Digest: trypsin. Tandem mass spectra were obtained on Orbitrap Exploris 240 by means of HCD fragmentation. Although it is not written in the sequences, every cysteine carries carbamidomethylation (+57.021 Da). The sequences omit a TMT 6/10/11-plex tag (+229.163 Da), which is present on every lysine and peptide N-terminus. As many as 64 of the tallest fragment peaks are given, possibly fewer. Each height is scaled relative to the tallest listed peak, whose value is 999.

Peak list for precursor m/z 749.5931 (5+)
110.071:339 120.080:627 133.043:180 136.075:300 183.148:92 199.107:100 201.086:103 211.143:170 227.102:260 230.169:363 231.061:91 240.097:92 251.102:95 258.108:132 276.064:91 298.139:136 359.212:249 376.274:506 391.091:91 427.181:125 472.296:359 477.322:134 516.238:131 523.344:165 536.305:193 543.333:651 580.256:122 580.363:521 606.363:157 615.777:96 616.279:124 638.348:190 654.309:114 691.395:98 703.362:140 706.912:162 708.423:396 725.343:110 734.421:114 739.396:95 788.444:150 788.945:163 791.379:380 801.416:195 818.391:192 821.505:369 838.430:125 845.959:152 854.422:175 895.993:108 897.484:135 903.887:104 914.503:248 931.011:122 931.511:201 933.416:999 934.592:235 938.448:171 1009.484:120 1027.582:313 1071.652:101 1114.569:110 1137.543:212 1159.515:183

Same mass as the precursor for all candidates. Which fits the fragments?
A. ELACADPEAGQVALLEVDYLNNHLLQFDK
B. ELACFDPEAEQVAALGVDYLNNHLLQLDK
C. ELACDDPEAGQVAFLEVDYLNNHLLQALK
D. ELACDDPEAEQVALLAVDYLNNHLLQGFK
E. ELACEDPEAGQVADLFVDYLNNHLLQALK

Which one? D, ELACDDPEAEQVALLAVDYLNNHLLQGFK. How many b and y ions does each candidate match? 5 for A, 5 for B, 8 for C, 18 for D and 5 for E.

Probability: 99%
Interpreted peaks: 933.416 is b(6); 543.333 is b(3); 120.080 is imm. F; 580.363 is y(3); 376.274 is y(1); 708.423 is y(4); 821.505 is y(5); 230.169 is intact tag; 472.296 is b(2); 110.071 is imm. H; 136.075 is imm. Y; 227.102 is internal PE; 359.212 is b(1); 934.592 is y(6); 931.511 is y(14) 2+ M+1; 818.391 is b(5); 1159.515 is b(8); 133.043 is imm. C(cam); 523.344 is y(2); 788.945 is y(11) 2+ M+1; 706.912 is y(10) 2+; 845.959 is y(12) 2+; 788.444 is y(11) 2+; 703.362 is b(4); 298.139 is internal PEA; 258.108 is internal EQ; 427.181 is internal PEAE; 931.011 is y(14) 2+; 654.309 is internal PEAEQV; 201.086 is internal EA; 1071.652 is y(7); 199.107 is internal PE-CO; 691.395 is y(4)-NH3; 240.097 is internal EQ-H2O; 391.091 is internal CDD; 231.061 is internal DD; 276.064 is internal CD